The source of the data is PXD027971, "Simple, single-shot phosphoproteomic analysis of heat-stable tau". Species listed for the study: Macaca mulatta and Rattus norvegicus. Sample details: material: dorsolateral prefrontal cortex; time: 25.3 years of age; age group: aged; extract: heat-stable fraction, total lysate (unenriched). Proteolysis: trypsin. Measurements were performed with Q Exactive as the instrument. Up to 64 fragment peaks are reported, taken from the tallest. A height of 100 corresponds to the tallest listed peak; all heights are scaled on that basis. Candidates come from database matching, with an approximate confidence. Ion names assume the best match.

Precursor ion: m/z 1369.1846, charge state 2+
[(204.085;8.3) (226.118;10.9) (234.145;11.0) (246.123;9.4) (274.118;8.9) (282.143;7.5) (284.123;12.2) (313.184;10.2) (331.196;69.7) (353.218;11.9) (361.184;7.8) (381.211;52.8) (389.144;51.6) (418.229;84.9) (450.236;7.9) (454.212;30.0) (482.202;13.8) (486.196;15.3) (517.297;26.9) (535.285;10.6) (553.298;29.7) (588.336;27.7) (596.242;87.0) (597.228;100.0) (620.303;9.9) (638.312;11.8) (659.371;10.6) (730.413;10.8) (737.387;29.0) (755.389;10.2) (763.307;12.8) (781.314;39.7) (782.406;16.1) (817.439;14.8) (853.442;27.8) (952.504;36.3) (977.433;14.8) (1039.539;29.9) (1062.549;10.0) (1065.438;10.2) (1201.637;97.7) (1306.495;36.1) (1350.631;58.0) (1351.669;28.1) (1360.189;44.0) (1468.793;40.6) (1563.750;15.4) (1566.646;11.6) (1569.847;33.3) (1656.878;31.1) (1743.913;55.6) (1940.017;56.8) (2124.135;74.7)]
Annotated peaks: 234.145: y2 | 331.196: y3 | 418.229: y4 | 517.297: y5 | 588.336: y6 | 659.371: y7 | 730.413: y8 | 817.439: y9 | 1201.637: y13 | 1468.793: y16 | 1569.847: y17 | 1656.878: y18 | 1743.913: y19 | 1940.017: y21 | 2124.135: y23 | 1062.549: y23(2+) | 226.118: b2 | 313.184: y3-H2O | 482.202: b4-NH3 | 596.242: b5-H2O | 597.228: b5-NH3 | 781.314: b7-NH3 | 977.433: b9-NH3 | 1350.631: b13-H2O | 1360.189: precursor-H2O(2+) | 246.123: int SW-CO | 274.118: int SW | 282.143: int PSP | 381.211: int PSPV | 389.144: int SWD | 486.196: int PSWD | 553.298: int PAPSSL
Possible peptides: {"QPSWDPSPVSSTVPAPSSLSAAAVSPSK": "99%"}
Mods: none
Calculated mass: 2736.3606 Da
Precursor error: -2.2 ppm
Bond coverage: 16 of 27
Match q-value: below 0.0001
Protein match: Reticulon (RTN4, F6UZQ6)
Location: 105-132
Precursor neutral mass: 2736.355 Da
Order taken from the database: Q1-P2, S3-D5, P6-S7, P8-V9, V13-A15, P16-L19, S27-K28